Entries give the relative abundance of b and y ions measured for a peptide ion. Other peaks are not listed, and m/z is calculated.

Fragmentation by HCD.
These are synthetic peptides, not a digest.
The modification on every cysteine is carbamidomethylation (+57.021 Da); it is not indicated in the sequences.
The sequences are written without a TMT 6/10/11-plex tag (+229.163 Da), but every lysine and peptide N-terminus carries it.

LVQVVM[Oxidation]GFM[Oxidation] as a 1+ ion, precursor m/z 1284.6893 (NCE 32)
166.053 : 3 "y1"
313.122 : 2 "y2"
343.254 : 23 "b1"
370.143 : 2 "y3"
442.323 : 35 "b2"
517.179 : 5 "y4"
570.381 : 84 "b3"
616.247 : 2 "y5"
669.450 : 100 "b4"
768.518 : 95 "b5"
915.553 : 17 "b6"
972.575 : 11 "b7"
1119.643 : 11 "b8"

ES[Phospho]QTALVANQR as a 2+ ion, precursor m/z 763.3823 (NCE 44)
175.119 : 100 "y1"
303.178 : 23 "y2"
359.213 : 77 "b1"
417.220 : 17 "y3"
488.258 : 30 "y4"
526.211 : 3 "b2"
587.326 : 20 "y5"
700.410 : 24 "y6"
771.447 : 22 "y7"
826.355 : 3 "b5"
872.495 : 12 "y8"
939.439 : 7 "b6"
1000.553 : 11 "y9"

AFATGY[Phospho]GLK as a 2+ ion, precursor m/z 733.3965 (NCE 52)
301.207 : 100 "b1"
376.276 : 26 "y1"
448.276 : 44 "b2"
489.360 : 4 "y2"
519.313 : 15 "b3"
546.381 : 7 "y3"
620.361 : 5 "b4"
677.382 : 5 "b5"

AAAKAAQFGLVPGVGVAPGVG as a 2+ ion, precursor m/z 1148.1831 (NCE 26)
175.108 : 1 "y2"
232.129 : 1 "y3"
301.207 : 1 "b1"
329.182 : 59 "y4"
400.219 : 27 "y5"
556.309 : 3 "y7"
655.377 : 1 "y8"
694.427 : 14 "b10²⁺"
743.961 : 91 "b11²⁺"
792.487 : 1 "b12²⁺"
800.539 : 3 "b4"
809.452 : 95 "y10"
820.998 : 7 "b13²⁺"
870.532 : 31 "b14²⁺"
871.577 : 3 "b5"
899.043 : 17 "b15²⁺"
908.520 : 6 "y11"
942.614 : 4 "b6"
948.577 : 36 "b16²⁺"
984.096 : 100 "b17²⁺"
1061.133 : 4 "b19²⁺"
1070.672 : 5 "b7"
1110.667 : 12 "b20²⁺"
1217.741 : 5 "b8"
1274.762 : 2 "b9"
1387.846 : 14 "b10"
1486.915 : 78 "b11"
1740.057 : 4 "b14"
1896.147 : 3 "b16"
1967.184 : 5 "b17"

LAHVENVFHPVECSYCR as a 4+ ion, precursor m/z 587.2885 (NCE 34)
175.119 : 13 "y1"
276.179 : 87 "b3²⁺"
325.713 : 20 "b4²⁺"
335.150 : 7 "y2"
343.254 : 11 "b1"
373.141 : 2 "y5²⁺"
390.234 : 26 "b5²⁺"
414.291 : 76 "b2"
426.238 : 22 "b9³⁺"
447.256 : 93 "b6²⁺"
458.589 : 4 "b10³⁺"
491.612 : 8 "b11³⁺"
496.790 : 100 "b7²⁺"
498.213 : 8 "y3"
534.626 : 9 "b12³⁺"
535.723 : 63 "y8²⁺"
551.350 : 88 "b3"
570.324 : 29 "b8²⁺"
585.245 : 19 "y4"
604.253 : 13 "y9²⁺"
638.854 : 34 "b9²⁺"
650.419 : 8 "b4"
677.787 : 4 "y10²⁺"
727.321 : 3 "y11²⁺"
745.276 : 34 "y5"
779.461 : 4 "b5"
784.343 : 14 "y12²⁺"
848.864 : 18 "y13²⁺"
874.318 : 91 "y6"
893.504 : 8 "b6"
898.398 : 8 "y14²⁺"
973.387 : 24 "y7"
992.573 : 11 "b7"
1070.439 : 65 "y8"
1139.641 : 23 "b8"
1207.498 : 8 "y9"
1354.567 : 3 "y10"

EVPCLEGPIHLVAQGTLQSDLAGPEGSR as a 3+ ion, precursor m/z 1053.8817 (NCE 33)
175.119 : 3 "y1"
319.172 : 11 "y3"
359.213 : 11 "b1"
458.281 : 25 "b2"
545.268 : 5 "y5"
602.289 : 14 "y6"
673.326 : 6 "y7"
681.358 : 100 "b10²⁺"
715.365 : 5 "b4"
737.900 : 61 "b11²⁺"
786.410 : 21 "y8"
787.434 : 53 "b12²⁺"
822.953 : 24 "b13²⁺"
828.449 : 4 "b5"
886.982 : 14 "b14²⁺"
901.437 : 4 "y9"
915.493 : 7 "b15²⁺"
957.491 : 27 "b6"
966.017 : 3 "b16²⁺"
968.498 : 7 "y19²⁺"
988.469 : 10 "y10"
1014.513 : 19 "b7"
1022.559 : 10 "b17²⁺"
1086.588 : 3 "b18²⁺"
1102.077 : 3 "y22²⁺"
1116.528 : 10 "y11"
1187.617 : 6 "b20²⁺"
1224.650 : 23 "b9"
1229.612 : 7 "y12"
1279.678 : 3 "b22²⁺"
1330.660 : 5 "y13"
1351.682 : 4 "y26²⁺"
1387.681 : 16 "y14"
1515.740 : 6 "y15"
1586.777 : 13 "y16"
1685.845 : 8 "y17"
1798.929 : 2 "y18"

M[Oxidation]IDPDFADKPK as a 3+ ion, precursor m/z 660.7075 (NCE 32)
376.276 : 6 "y1"
377.206 : 5 "b1"
415.797 : 84 "y3²⁺"
473.328 : 22 "y2"
490.290 : 2 "b2"
508.829 : 3 "y5²⁺"
582.363 : 58 "y6²⁺"
605.317 : 27 "b3"
688.403 : 100 "y8²⁺"
745.916 : 7 "y9²⁺"
754.397 : 11 "b9²⁺"
802.458 : 8 "y10²⁺"
817.396 : 12 "b5"
830.586 : 2 "y3"
945.613 : 2 "y4"
964.465 : 1 "b6"
1016.650 : 1 "y5"
1035.502 : 1 "b7"
1150.529 : 11 "b8"
1375.799 : 1 "y8"

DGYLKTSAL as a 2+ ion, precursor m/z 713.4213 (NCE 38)
132.102 : 2 "y1"
203.139 : 3 "y2"
345.197 : 92 "b1"
402.219 : 31 "b2"
518.316 : 79 "b5²⁺"
565.282 : 59 "b3"
568.839 : 54 "b6²⁺"
612.355 : 100 "b7²⁺"
647.874 : 72 "b8²⁺"
678.366 : 51 "b4"
748.477 : 42 "y5"
861.561 : 25 "y6"
1024.624 : 9 "y7"
1035.624 : 3 "b5"
1081.646 : 42 "y8"
1223.704 : 2 "b7"

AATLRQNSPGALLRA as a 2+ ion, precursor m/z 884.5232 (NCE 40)
246.156 : 8 "y2"
301.207 : 100 "b1"
359.240 : 5 "y3"
372.244 : 85 "b2"
472.324 : 5 "y4"
473.292 : 27 "b3"
492.793 : 5 "b7²⁺"
513.788 : 3 "y10²⁺"
536.309 : 6 "b8²⁺"
543.361 : 3 "y5"
586.376 : 14 "b4"
591.839 : 3 "y11²⁺"
600.383 : 3 "y6"
613.346 : 18 "b10²⁺"
648.865 : 38 "b11²⁺"
697.436 : 21 "y7"
705.407 : 18 "b12²⁺"
742.477 : 8 "b5"
761.949 : 11 "b13²⁺"
784.468 : 6 "y8"
839.999 : 11 "b14²⁺"
898.510 : 6 "y9"
984.579 : 3 "b7"
1026.569 : 11 "y10"
1225.685 : 3 "b10"